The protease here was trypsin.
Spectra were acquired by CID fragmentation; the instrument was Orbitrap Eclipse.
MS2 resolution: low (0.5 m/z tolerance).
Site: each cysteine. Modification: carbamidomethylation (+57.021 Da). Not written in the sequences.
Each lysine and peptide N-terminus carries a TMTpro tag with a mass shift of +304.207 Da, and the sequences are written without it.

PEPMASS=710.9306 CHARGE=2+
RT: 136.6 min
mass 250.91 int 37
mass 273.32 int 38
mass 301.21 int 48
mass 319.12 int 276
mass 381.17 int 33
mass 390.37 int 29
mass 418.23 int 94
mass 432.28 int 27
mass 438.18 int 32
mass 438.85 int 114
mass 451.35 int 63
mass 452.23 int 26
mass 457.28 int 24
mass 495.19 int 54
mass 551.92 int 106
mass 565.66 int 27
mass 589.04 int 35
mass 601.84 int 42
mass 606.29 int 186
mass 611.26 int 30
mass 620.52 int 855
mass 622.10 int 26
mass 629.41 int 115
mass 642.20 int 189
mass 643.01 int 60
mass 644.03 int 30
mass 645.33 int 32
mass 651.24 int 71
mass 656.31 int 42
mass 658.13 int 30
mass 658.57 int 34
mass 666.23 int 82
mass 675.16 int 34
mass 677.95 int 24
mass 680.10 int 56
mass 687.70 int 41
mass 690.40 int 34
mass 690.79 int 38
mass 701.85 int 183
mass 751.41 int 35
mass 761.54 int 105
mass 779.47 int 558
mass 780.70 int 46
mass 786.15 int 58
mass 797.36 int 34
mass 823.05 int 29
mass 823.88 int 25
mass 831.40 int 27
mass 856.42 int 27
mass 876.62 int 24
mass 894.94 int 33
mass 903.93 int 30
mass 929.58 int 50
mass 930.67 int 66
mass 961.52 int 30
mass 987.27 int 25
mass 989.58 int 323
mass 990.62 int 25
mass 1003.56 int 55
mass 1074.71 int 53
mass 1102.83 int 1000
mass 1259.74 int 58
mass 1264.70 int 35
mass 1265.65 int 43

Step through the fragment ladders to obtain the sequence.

The precursor ion (m/z 710.9306, charge 2+) has a neutral mass of 1419.847 Da.

Stepping through the y ions from the C-terminus, beginning from water plus a proton (19.018):
y2 319.12: +300.10 = perhaps H + Y, or N + W (order unknown)
y3 432.28: +113.16 = L/I
y5 642.20: +209.92 = perhaps L/I + P (order unknown)
y7 856.42: +214.22 = perhaps D + V, or L/I + T (order unknown)
y8 1003.56: +147.14 = F
Between the last y ion and the whole peptide (MH+): 417.29 = L/I with the terminal +304.21

The b ions, taken from the N-terminus, build up from a proton (1.007):
b1 418.23: +417.22 = L/I with the terminal +304.21
b3 666.23: +248.00 = perhaps F + T, or M(+15.99) + T (order unknown)
b4 779.47: +113.24 = L/I
b5 876.62: +97.15 = P
b6 989.58: +112.96 = L/I
b7 1102.83: +113.25 = L/I
From the last b ion to the whole peptide (MH+ - H2O): 300.01 = perhaps H + Y, or N + W (order unknown)

b 666.23 plus y 856.42 differs from the neutral mass plus two protons by 100.79 = T

That gives LFTLPLL[300.10 Da]; these steps do not settle the rest. I and L are not distinguished.

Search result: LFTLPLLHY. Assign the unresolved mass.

HY weighs 300.122, for the gap of 300.10.
Calculated mass 1419.845 Da; observed 1419.847 Da.

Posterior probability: 99%
Peak labels: 319.12: y2, 432.28: y3, 642.20: y5, 856.42: y7, 1003.56: y8, 418.23: b1, 666.23: b3, 779.47: b4, 876.62: b5, 989.58: b6, 1102.83: b7, 620.52: b8^2, 761.54: b4-18, 1074.71: a7, 701.85: prec-18^2, 643.01: y5+i, 990.62: b6+i